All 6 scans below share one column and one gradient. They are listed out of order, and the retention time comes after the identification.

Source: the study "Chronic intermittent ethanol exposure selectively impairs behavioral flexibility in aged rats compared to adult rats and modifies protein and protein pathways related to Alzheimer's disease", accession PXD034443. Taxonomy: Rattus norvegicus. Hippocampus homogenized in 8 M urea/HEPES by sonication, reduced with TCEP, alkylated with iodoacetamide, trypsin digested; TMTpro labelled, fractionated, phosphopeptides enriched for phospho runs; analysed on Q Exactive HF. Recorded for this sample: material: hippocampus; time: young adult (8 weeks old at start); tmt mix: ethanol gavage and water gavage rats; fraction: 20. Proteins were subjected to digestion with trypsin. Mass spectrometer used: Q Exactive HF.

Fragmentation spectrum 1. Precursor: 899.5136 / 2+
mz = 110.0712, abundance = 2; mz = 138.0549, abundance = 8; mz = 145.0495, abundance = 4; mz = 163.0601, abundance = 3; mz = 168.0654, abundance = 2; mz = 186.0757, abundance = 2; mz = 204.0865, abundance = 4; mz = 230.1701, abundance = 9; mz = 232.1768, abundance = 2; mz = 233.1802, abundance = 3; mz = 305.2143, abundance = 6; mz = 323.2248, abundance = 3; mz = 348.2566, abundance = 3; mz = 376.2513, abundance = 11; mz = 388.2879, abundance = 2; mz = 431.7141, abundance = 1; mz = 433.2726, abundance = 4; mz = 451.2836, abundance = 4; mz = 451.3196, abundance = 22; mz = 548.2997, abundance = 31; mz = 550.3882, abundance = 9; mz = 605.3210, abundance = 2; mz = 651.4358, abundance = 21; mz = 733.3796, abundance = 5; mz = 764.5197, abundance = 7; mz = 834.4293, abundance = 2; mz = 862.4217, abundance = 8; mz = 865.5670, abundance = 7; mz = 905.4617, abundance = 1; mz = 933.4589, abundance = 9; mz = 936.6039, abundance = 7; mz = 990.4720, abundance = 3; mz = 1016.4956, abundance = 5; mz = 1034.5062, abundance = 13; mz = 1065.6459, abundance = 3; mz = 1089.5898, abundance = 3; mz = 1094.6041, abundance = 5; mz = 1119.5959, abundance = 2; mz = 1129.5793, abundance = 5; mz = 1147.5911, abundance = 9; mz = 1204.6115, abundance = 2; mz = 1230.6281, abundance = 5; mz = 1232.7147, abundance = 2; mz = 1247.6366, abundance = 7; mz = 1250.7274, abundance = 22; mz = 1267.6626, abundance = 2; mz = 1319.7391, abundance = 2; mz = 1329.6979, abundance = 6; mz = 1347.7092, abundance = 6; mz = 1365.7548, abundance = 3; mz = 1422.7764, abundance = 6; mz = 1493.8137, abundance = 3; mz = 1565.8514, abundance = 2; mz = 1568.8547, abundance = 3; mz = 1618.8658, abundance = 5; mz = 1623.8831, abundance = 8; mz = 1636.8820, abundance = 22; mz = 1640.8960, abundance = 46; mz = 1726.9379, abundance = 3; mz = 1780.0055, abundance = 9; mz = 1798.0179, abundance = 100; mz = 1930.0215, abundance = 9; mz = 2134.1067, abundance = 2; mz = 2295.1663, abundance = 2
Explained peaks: 451.32 = y1; 550.39 = y2; 651.44 = y3; 764.52 = y4; 865.57 = y5; 936.60 = y6; 1065.65 = y7; 1250.73 = y9; 1365.75 = y10; 1422.78 = y11; 376.25 = b1; 433.27 = b2; 548.30 = b3; 605.32 = b4; 733.38 = b5; 862.42 = b6; 933.46 = b7; 1034.51 = b8; 1147.59 = b9; 1347.71 = b11; 1232.71 = y9-H2O; 1016.50 = b8-H2O; 1129.58 = b9-H2O; 1230.63 = b10-H2O; 1329.70 = b11-H2O; 348.26 = a1; 834.43 = a6; 905.46 = a7; 1119.60 = a9; 1798.02 = precursor; 305.21 = whole tag
Candidate peptides:
- (tmtpro)-AGN(deam)GQEATITVK(tmtpro) (0.99)
tR = 51.1 min

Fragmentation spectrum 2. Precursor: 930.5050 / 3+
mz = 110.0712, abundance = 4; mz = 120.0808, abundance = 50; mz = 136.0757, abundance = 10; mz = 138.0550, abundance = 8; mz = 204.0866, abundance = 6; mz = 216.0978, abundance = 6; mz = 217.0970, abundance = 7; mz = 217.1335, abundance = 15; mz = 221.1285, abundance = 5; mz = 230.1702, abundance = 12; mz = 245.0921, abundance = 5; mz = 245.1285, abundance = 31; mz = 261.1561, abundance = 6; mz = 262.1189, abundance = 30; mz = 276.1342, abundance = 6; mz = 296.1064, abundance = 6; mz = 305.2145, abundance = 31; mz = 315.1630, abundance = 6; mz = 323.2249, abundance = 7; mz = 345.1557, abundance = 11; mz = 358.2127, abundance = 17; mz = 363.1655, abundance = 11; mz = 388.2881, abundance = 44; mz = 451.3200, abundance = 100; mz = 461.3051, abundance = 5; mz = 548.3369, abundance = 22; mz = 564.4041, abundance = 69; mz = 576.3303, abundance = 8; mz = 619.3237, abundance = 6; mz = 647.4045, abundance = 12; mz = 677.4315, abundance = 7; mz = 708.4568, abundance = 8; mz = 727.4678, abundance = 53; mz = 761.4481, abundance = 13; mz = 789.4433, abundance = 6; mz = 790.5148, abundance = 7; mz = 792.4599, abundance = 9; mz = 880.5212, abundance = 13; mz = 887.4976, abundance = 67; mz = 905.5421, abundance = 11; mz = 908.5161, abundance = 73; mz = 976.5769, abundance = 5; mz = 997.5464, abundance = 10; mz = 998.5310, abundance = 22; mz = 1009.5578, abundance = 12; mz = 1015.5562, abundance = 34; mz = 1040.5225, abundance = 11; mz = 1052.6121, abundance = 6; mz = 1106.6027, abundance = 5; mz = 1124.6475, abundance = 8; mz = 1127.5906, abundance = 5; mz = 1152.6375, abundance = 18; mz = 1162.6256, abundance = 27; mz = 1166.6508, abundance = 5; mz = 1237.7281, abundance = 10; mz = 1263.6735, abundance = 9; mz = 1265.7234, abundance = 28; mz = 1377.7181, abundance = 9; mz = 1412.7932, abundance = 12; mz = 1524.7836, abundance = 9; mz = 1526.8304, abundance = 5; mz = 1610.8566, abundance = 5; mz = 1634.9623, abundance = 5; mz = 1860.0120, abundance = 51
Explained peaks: 451.32 = y1; 564.40 = y2; 727.47 = y3; 887.50 = y4; 1015.56 = y5; 1162.63 = y6; 1263.67 = y7; 1377.72 = y8; 1524.78 = y9; 262.12 = b2; 908.52 = b5; 1152.64 = b7; 1265.72 = b8; 1412.79 = b9; 1526.83 = b10; 998.53 = y5-NH3; 245.09 = b2-NH3; 1610.86 = b11-NH3; 880.52 = a5; 1124.65 = a7; 1237.73 = a8; 216.10 = int(NT); 217.13 = int(PF-CO); 245.13 = int(PF); 276.13 = int(FQ); 345.16 = int(FNT-H2O); 358.21 = int(PFI); 363.17 = int(FNT); 548.34 = int(DK(tmtpro)); 619.32 = int(PFIFN); 647.40 = int(VDK(tmtpro)); 677.43 = int(K(tmtpro)PF); 761.45 = int(NVDK(tmtpro)); 790.51 = int(K(tmtpro)PFI); 792.46 = int(DK(tmtpro)PF); 120.08 = immonium F; 136.08 = immonium Y; 305.21 = whole tag
Candidate peptides:
- FNVDK(tmtpro)PFIFNTFQC(cam)YLK(tmtpro) (0.99)
tR = 92.4 min

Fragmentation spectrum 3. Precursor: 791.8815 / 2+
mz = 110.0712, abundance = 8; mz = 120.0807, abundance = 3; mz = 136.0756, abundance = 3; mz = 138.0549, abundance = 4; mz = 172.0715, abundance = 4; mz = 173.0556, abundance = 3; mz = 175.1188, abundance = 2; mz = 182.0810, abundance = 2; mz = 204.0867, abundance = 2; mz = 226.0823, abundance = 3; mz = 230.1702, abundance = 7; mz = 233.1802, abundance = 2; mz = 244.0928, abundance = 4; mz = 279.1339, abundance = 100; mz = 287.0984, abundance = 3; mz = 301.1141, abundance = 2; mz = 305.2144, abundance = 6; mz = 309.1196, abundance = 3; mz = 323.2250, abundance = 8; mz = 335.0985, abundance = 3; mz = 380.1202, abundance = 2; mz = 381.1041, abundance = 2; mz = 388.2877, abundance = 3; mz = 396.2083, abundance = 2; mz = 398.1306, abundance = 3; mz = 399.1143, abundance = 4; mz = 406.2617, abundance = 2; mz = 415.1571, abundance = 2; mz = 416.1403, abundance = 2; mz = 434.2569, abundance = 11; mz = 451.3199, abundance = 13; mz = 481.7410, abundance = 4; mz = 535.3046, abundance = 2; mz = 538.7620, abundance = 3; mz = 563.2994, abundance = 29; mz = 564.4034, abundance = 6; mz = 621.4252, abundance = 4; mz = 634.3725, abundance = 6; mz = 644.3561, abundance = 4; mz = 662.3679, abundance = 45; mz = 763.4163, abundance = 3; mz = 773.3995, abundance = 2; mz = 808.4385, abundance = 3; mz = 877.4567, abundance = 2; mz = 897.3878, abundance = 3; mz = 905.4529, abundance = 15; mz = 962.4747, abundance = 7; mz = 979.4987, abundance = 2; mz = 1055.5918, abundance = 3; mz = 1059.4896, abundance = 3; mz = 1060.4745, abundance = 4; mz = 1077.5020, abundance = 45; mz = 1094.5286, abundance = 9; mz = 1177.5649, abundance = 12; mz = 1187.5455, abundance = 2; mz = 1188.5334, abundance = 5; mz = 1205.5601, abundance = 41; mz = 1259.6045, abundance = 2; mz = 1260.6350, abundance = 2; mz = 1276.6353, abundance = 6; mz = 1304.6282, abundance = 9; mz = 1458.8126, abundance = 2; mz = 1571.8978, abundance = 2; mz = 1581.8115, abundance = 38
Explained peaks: 182.08 = y1; 279.13 = y2; 434.26 = b1; 563.30 = b2; 662.37 = b3; 905.45 = b5; 962.47 = b6; 1077.50 = b7; 1205.56 = b8; 1304.63 = b9; 644.36 = b3-H2O; 773.40 = b4-H2O; 1059.49 = b7-H2O; 1060.47 = b7-NH3; 1187.55 = b8-H2O; 1188.53 = b8-NH3; 406.26 = a1; 535.30 = a2; 634.37 = a3; 877.46 = a5; 1177.56 = a8; 1276.64 = a9; 172.07 = int(NG); 173.06 = int(GD); 226.08 = int(EN-H2O); 244.09 = int(EN); 287.10 = int(NGD); 301.11 = int(ENG); 415.16 = int(NGDQ); 416.14 = int(ENGD); 136.08 = immonium Y; 305.21 = whole tag
Candidate peptides:
- (tmtpro)-EEVENGDQVPY (0.99)
tR = 57.6 min

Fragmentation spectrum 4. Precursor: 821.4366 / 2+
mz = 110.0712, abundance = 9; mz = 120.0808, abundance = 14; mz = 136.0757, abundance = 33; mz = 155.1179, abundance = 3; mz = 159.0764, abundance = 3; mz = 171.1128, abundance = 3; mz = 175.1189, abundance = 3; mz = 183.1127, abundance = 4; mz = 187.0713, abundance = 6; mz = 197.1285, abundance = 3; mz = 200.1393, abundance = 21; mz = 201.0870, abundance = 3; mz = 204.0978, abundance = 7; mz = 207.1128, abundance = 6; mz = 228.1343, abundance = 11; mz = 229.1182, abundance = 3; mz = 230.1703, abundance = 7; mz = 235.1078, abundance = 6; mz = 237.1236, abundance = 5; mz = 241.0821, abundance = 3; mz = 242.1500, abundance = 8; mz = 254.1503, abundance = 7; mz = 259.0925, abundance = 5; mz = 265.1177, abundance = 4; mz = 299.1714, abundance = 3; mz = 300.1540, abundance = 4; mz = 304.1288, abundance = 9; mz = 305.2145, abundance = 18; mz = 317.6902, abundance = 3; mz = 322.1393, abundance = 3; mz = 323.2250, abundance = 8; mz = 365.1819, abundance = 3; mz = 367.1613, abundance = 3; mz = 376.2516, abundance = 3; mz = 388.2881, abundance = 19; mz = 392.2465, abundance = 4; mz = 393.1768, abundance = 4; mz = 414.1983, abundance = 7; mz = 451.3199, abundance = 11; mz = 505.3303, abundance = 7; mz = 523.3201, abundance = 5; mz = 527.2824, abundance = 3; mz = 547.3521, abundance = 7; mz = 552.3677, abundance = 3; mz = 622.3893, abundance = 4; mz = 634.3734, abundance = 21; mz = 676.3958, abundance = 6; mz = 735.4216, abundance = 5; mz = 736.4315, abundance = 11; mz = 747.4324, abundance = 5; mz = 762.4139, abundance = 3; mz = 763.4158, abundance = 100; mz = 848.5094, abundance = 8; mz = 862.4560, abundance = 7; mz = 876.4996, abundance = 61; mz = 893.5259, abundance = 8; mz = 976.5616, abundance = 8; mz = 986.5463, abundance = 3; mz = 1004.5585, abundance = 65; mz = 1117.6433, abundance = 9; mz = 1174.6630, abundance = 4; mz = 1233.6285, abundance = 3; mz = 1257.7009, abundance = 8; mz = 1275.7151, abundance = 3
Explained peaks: 204.10 = y2; 367.16 = y3; 392.25 = b1; 505.33 = b2; 634.37 = b3; 763.42 = b4; 876.50 = b5; 1004.56 = b6; 1117.64 = b7; 1174.66 = b8; 1275.72 = b9; 187.07 = y2-NH3; 986.55 = b6-H2O; 1257.70 = b9-H2O; 735.42 = a4; 848.51 = a5; 976.56 = a6; 159.08 = int(GT); 171.11 = int(IG); 207.11 = int(YA-CO); 235.11 = int(YA); 237.12 = int(TY-CO); 241.08 = int(EE-H2O); 242.15 = int(LQ); 259.09 = int(EE); 265.12 = int(TY); 299.17 = int(QIG); 304.13 = int(GTY-H2O); 322.14 = int(GTY); 393.18 = int(GTYA); 136.08 = immonium Y; 305.21 = whole tag
Candidate peptides:
- (tmtpro)-SLEELQIGTYAN (0.99)
tR = 85.5 min

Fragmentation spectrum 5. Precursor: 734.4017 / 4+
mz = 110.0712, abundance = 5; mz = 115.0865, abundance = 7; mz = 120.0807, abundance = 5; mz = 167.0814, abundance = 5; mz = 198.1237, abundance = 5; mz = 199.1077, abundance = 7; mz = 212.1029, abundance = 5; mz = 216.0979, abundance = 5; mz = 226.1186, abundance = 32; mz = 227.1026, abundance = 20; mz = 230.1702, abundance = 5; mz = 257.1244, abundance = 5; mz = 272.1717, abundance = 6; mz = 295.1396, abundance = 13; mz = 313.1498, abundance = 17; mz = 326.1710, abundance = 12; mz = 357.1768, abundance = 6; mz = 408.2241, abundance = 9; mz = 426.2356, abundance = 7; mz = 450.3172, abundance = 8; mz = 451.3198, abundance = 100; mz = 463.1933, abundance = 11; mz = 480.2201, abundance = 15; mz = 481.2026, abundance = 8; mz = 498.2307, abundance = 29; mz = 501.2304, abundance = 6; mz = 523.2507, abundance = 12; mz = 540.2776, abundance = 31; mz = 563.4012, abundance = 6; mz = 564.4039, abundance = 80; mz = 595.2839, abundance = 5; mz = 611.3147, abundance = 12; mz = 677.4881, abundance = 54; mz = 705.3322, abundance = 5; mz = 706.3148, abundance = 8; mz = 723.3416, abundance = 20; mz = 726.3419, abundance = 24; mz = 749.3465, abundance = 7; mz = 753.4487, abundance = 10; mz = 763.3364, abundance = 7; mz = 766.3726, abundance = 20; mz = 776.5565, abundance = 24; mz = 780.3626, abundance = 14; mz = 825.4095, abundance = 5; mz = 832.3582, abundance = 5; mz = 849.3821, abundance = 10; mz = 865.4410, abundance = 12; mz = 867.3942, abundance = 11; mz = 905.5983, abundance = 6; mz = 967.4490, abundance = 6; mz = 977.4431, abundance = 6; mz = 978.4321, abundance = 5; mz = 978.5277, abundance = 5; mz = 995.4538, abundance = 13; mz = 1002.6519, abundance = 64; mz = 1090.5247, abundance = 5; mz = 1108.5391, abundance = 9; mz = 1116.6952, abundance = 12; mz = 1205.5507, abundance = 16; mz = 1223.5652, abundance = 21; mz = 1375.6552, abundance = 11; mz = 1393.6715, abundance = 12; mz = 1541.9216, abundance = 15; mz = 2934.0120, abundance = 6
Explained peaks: 451.32 = y1; 564.40 = y2; 677.49 = y3; 776.56 = y4; 905.60 = y5; 1002.65 = y6; 1116.70 = y7; 1541.92 = y11; 257.12 = b2; 498.23 = b5; 595.28 = b6; 723.34 = b7; 780.36 = b8; 867.39 = b9; 995.45 = b10; 1108.54 = b11; 1223.57 = b12; 1393.67 = b14; 480.22 = b5-H2O; 481.20 = b5-NH3; 705.33 = b7-H2O; 706.31 = b7-NH3; 763.34 = b8-NH3; 849.38 = b9-H2O; 977.44 = b10-H2O; 978.43 = b10-NH3; 1090.52 = b11-H2O; 1205.55 = b12-H2O; 1375.66 = b14-H2O; 198.12 = int(PQ-CO); 199.11 = int(PE-CO); 212.10 = int(NP); 216.10 = int(SQ); 226.12 = int(PQ); 227.10 = int(PE); 295.14 = int(SPQ-H2O); 313.15 = int(SPQ); 326.17 = int(PEV); 357.18 = int(QLD); 426.24 = int(PQSL); 540.28 = int(PQSLN); 611.31 = int(PQGSQL)
Candidate peptides:
- QQGPSPQGSQLDVAPQSLNPEVLLK(tmtpro) (0.99)
tR = 87.5 min

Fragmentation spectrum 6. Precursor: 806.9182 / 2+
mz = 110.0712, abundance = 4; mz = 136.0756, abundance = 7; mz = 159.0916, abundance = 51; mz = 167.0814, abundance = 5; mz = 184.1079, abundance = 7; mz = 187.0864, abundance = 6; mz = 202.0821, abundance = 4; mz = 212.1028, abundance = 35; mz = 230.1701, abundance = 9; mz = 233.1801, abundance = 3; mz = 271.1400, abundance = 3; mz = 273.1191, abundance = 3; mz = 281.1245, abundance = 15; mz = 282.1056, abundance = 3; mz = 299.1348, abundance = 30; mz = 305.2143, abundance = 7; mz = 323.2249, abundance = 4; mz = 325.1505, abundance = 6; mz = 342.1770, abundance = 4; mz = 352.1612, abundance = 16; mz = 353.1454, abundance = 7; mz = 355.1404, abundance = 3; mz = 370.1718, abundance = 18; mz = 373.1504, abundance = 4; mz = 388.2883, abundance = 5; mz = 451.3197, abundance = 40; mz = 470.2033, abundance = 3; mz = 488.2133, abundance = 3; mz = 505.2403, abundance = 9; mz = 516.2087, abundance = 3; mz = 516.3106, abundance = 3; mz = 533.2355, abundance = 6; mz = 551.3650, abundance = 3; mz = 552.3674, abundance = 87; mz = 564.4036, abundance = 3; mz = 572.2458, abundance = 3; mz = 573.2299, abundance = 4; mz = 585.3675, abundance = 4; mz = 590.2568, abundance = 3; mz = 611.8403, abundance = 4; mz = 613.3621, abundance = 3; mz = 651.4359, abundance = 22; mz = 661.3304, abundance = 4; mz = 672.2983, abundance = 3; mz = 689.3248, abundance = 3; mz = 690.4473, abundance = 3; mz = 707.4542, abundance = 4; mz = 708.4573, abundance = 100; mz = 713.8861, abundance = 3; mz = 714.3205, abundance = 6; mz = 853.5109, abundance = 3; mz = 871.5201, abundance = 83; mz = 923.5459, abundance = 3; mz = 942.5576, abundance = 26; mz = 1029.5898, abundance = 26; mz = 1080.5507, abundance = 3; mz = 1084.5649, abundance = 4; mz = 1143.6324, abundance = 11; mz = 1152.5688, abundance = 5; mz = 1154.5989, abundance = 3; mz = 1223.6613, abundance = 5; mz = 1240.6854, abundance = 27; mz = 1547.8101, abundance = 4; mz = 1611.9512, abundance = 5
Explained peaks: 451.32 = y1; 552.37 = y2; 651.44 = y3; 708.46 = y4; 871.52 = y5; 942.56 = y6; 1029.59 = y7; 1143.63 = y8; 1240.69 = y9; 713.89 = y10(2+); 373.15 = b3; 470.20 = b4; 690.45 = y4-H2O; 853.51 = y5-H2O; 1223.66 = y9-NH3; 611.84 = y9-H2O(2+); 355.14 = b3-H2O; 184.11 = int(PN-CO); 202.08 = int(NS); 212.10 = int(PN); 273.12 = int(NSA); 281.12 = int(PNS-H2O); 299.13 = int(PNS); 370.17 = int(PNSA); 533.24 = int(PNSAY); 590.26 = int(PNSAYG); 136.08 = immonium Y; 159.09 = immonium W; 305.21 = whole tag
Candidate peptides:
- EGWPNSAYGVTK(tmtpro) (0.99)
tR = 53.7 min